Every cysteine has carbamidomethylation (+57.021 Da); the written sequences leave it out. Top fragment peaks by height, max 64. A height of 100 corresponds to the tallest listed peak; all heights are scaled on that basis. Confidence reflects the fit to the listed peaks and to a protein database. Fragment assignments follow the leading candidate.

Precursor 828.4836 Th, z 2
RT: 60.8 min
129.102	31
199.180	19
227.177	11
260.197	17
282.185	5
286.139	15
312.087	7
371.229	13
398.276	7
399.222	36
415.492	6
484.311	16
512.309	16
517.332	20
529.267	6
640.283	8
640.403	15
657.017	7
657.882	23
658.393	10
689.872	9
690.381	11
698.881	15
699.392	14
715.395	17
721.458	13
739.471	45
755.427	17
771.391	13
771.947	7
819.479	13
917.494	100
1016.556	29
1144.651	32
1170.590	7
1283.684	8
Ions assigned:
y2 +LK: 260.20
y4 +KE: 517.33
y8: 917.49
y9 +V: 1016.56
y10 +K: 1144.65
y12(2+) +GL: 657.88
y13(2+) +D: 715.40
y14(2+) +I: 771.95
b2 +II: 227.18
b4 +DG: 399.22
b5 +L: 512.31
b6 +K: 640.40
b7 +V: 739.47
b13(2+): 698.88
b14(2+) +L: 755.43
y1-18: 129.10
y3-18: 371.23
b7-18: 721.46
b13-18(2+): 689.87
b13-17(2+): 690.38
a2: 199.18
a5: 484.31
precursor-18(2+): 819.48
int IDG: 286.14
int GLKV: 398.28
Leading candidate: IIDGLKVPSTDKELK
Confidence: 99%
Calculated mass: 1654.9505 Da | Share of listed intensity explained: 86% | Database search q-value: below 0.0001 | Protein's organism: Bacillus atrophaeus | Observed mass: 1654.953 Da | Order not fixed by the main ion series: P8-D11, K12-E13

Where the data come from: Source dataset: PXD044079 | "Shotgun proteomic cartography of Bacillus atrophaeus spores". Sample organism: Bacillus atrophaeus ATCC 9372. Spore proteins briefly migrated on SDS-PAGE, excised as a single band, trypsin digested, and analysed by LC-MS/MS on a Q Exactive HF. Recorded for this sample: strain: ATCC 9372; material: spores; extract: SDS-PAGE single band, trypsin digest. Digestion was done with trypsin. Spectra from Q Exactive HF.